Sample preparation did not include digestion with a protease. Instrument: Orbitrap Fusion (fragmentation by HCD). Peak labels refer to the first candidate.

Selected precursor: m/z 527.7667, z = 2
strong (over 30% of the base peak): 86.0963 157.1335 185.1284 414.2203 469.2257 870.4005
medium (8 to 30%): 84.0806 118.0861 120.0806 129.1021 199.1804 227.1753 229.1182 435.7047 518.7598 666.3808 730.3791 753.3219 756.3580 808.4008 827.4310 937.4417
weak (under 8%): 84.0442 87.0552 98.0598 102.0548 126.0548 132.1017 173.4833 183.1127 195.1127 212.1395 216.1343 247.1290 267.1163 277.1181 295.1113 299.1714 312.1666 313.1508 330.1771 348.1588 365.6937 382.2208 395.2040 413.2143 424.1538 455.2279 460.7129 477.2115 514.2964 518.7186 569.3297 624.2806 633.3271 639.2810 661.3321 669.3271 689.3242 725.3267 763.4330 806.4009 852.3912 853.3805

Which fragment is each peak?
118.09 y1
247.13 y2
669.33 y5
756.36 y6
870.40 y7
435.70 y7^2+
185.13 b2
299.17 b3
514.30 b5
661.33 b6
808.40 b7
937.44 b8
469.23 b8^2+
229.12 y2-H2O
806.40 y7-CH4SO
852.39 y7-H2O
853.38 y7-NH3
460.71 b8-NH3^2+
157.13 a2
518.76 precursor-H2O^2+
216.13 internal-SK
267.12 internal-M(ox)F-CO
277.12 internal-FE
295.11 internal-M(ox)F
312.17 internal-NSK-H2O
330.18 internal-NSK
424.15 internal-M(ox)FE
477.21 internal-NSKM(ox)
84.04 imm. E-H2O
84.08 imm. K-NH3
86.10 imm. L/I
87.06 imm. N
102.05 imm. E
120.08 imm. F

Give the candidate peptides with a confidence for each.
AINSKM(ox)FEV, 99%

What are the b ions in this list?
b2, b3, b5, b6, b7 and b8.